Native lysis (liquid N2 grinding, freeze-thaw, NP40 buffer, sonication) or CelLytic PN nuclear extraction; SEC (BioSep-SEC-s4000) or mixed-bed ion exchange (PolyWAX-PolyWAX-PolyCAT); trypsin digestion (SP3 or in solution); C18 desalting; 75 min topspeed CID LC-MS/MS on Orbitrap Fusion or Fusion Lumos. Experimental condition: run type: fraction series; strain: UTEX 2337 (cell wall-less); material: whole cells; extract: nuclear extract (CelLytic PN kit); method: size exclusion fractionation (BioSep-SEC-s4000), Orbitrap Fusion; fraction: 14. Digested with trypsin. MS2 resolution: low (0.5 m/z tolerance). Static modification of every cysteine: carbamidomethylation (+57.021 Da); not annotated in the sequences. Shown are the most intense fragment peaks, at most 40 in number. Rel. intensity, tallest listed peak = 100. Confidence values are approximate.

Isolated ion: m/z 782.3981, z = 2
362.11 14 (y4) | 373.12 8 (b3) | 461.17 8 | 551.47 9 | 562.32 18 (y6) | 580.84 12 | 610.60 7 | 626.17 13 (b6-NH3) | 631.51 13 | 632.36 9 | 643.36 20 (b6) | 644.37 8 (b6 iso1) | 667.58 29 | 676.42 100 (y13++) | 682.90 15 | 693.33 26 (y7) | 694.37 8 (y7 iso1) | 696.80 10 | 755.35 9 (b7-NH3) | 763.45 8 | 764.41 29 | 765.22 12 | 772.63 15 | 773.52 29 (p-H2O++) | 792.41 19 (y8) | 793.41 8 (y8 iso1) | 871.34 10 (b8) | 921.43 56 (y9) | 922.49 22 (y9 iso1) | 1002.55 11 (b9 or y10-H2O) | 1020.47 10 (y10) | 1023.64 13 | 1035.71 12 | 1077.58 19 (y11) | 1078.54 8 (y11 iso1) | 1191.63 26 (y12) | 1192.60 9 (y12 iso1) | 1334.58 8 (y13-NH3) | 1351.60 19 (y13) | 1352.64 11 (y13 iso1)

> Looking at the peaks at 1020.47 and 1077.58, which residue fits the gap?
They sit 57.11 apart, and that matches glycine (G) (residue mass 57.02).

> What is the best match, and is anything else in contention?
VICNGVEVMTVGGTK
P(correct): 0.99